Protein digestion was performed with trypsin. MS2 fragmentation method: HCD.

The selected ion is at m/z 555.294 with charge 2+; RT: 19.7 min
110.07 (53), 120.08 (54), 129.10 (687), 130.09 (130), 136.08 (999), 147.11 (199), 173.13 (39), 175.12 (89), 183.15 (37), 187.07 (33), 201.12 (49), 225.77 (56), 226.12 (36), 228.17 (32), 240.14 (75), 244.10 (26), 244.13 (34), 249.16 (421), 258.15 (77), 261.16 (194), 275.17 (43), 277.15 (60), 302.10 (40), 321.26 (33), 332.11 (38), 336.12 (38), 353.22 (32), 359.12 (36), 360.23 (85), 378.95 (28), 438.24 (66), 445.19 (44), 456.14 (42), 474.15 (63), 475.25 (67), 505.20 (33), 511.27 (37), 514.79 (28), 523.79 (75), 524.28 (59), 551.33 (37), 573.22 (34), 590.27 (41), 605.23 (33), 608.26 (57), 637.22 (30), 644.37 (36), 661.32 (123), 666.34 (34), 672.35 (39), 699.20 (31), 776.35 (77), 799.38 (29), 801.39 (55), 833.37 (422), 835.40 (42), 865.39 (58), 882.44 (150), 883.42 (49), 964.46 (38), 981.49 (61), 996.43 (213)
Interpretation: KVTDDLYQK
Estimated confidence: confident, 99%
Alternative assignments: none found
Mods: none; Chemical formula: C49H80N12O17; Calculated monoisotopic mass: 1108.5764 Da; Explained intensity: 43%; Bonds covered: 6 of 8; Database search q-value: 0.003; Precursor neutral mass: 1108.573 Da; Order not shown by the fragments: T3-D4, D5-L6
Labelled peaks: 147.11 is y1+, 275.17 is y2+, 438.24 is y3+, 666.34 is y5+, 981.49 is y8+, 228.17 is b2+, 672.35 is b6+, 129.10 is y1-H2O+, 130.09 is y1-NH3+, 258.15 is y2-NH3+, 865.39 is y7-NH3+, 964.46 is y8-NH3+, 332.11 is internal TDD, 445.19 is internal TDDL, 136.08 is Y immonium